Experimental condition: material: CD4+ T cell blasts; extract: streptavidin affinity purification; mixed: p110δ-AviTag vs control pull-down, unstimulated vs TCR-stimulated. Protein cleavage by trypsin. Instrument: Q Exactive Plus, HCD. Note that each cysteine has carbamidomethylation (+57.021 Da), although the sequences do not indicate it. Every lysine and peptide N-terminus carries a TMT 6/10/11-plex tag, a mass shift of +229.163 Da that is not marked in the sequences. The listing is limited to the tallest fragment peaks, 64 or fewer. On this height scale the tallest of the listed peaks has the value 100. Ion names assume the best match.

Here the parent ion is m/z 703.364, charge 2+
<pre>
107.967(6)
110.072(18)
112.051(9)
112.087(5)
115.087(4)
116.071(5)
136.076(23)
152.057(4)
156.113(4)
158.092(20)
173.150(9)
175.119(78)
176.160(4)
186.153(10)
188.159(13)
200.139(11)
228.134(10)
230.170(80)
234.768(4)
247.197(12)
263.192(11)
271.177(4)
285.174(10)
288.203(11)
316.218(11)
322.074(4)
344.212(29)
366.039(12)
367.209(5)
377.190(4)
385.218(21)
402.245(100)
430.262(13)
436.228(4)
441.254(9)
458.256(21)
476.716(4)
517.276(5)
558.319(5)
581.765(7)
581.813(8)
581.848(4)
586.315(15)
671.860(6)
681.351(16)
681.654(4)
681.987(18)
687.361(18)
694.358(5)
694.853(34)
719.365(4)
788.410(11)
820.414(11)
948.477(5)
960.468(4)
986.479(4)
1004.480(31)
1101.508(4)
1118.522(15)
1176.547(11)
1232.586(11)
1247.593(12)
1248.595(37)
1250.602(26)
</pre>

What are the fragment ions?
{"immonium R-NH3": 112.087, "y1-NH3": 158.092, "y1": 175.119, "internal-NL-CO": 200.139, "internal-NL": 228.134, "cleaved tag": 230.170, "y2-NH3": 271.177, "y2": 288.203, "a1": 316.218, "b1": 344.212, "y3-NH3": 385.218, "y3": 402.245, "a2": 430.262, "b2": 458.256, "y4": 517.276, "a3": 558.319, "b3": 586.315, "b4": 687.361, "parent-H2O++": 694.358, "parent-NH3++": 694.853, "y6": 719.365, "b5": 788.410, "y7": 820.414, "y8": 948.477, "b7-H2O": 986.479, "b7": 1004.480, "b8-NH3": 1101.508, "b8": 1118.522}

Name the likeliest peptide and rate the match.
NNQTTTDNLR (high)